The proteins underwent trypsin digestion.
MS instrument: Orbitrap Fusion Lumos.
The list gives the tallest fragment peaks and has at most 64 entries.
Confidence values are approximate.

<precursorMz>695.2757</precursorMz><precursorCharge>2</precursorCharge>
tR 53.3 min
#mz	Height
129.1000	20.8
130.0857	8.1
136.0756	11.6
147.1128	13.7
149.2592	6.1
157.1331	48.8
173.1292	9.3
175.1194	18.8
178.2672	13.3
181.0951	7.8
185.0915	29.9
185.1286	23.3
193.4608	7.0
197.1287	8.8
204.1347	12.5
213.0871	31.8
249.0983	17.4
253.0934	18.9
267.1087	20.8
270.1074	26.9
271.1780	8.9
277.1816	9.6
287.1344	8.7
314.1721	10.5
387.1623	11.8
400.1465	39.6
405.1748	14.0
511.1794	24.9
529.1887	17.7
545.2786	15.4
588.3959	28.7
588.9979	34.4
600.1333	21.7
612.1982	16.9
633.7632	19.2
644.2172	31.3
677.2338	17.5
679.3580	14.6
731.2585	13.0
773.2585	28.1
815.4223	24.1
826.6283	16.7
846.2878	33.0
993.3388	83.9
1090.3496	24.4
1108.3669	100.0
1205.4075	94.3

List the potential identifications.
ALPDGYEDEHDE - 0.99

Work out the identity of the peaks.
400.1465 y3 | 529.1887 y4 | 644.2172 y5 | 773.2585 y6 | 993.3388 y8 | 1108.3669 y9 | 185.1286 b2 | 511.1794 y4-18 | 1090.3496 y9-18 | 157.1331 a2 | 185.0915 PD-28 internal | 213.0871 PD internal | 249.0983 EH-18 internal | 253.0934 HD internal | 267.1087 EH internal | 270.1074 PDG internal | 136.0756 imm(Y)

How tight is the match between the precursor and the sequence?
Calc. m/z 695.2757, error 0.0 ppm.

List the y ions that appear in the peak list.
y3, y4, y5, y6, y8 and y9.

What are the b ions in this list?
b2.